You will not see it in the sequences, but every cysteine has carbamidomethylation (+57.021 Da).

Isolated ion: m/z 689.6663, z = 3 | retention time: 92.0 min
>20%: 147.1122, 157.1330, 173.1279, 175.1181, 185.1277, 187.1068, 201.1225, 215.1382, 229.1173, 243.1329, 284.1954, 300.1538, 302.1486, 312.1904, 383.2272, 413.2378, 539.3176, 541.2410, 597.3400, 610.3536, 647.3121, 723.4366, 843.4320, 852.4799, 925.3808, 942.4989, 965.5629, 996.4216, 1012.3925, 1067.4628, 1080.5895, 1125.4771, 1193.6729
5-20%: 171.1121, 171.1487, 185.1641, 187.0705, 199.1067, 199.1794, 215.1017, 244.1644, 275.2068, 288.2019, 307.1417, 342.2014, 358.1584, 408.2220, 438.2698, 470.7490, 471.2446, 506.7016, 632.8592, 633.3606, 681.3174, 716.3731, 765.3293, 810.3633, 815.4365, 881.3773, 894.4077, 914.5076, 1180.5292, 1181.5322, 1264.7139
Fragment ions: {"147.1122": "y(1) +K", "307.1417": "y(2) +C", "541.2410": "y(4) +SF", "765.3293": "y(6) +SH", "1012.3925": "y(8) +SC", "506.7016": "y(8)²⁺", "1125.4771": "y(9) +L", "215.1017": "b(2) +DV", "647.3121": "b(5) +FRE", "843.4320": "b(7) +PV", "942.4989": "b(8) +V", "187.1068": "a(2)", "815.4365": "a(7)", "914.5076": "a(8)"}
Likeliest peptide: DVFREPVVLSCSHSFCK
ID confidence: confident
Chemical formula: C90H139N25O27S2; Explained intensity: 26%; Bond coverage: 9 of 16; Neutral mass: 2065.977 Da; Stretches of unproven order: D1-V2, F3-E5, P6-V7, S10-C11, S12-H13, S14-F15
Probable co-eluting peptide: LALDIEIATYKK (2+, m/z 689.40): b(2) 185.1277, y(2) 275.2068, b(4) 413.2378, y(3) 438.2698, y(4) 539.3176, y(5) 610.3536, y(6) 723.4366, y(7) 852.4799, y(8) 965.5629, y(9) 1080.5895, y(10) 1193.6729, y(11) 1264.7139

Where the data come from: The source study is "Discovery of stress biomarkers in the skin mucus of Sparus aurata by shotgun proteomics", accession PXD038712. Organism(s): Sparus aurata. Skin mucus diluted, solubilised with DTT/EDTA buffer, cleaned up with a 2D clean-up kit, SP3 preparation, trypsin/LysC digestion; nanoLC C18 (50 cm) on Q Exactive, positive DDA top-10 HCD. Sample details: material: skin mucus; treatment: repeated net-handling. The digestion used trypsin. What were the spectra measured on? Q Exactive.